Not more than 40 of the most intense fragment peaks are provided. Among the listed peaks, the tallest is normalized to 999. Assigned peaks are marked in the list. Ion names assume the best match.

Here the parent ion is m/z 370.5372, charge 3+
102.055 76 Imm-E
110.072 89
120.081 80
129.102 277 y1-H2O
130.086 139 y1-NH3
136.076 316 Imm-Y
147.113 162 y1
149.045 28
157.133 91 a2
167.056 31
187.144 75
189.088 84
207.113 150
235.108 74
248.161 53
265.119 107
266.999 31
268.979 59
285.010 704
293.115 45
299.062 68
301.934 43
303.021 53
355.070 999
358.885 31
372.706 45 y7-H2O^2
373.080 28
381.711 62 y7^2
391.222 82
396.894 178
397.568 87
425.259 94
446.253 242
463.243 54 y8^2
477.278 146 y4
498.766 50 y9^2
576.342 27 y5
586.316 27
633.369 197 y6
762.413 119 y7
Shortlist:
1) LAYEGVSSRK (firm)
Modified residues: none
Cleavages seen: 7 of 9
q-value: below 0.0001
Protein: NLR family member X1 (Nlrx1, Q3TL44)
Neutral mass: 1108.590 Da

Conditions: Species of origin: Mus musculus. Recorded for this sample: strain: C57BL/10J; extract: SDS lysate, MED FASP LysC and trypsin digest. Digestion was done with trypsin. These are HCD spectra acquired on Q Exactive HF.